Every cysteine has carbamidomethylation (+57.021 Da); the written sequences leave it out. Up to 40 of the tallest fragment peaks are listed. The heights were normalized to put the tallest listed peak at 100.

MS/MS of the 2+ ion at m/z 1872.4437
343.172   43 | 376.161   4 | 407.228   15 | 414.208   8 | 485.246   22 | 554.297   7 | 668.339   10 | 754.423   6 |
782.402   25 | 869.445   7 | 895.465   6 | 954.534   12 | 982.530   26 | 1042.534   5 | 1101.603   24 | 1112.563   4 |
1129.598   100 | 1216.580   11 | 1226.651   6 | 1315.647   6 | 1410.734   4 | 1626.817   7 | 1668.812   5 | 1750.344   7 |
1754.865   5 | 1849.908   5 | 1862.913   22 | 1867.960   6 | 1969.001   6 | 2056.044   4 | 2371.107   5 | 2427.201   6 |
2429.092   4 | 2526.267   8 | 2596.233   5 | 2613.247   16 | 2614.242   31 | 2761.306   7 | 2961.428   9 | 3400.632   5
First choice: unassigned
Neutral mass: 3742.873 Da

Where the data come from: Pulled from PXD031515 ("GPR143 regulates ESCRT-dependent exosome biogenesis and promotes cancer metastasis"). In terms of species, the sample is from Homo sapiens. Instrument = Q Exactive.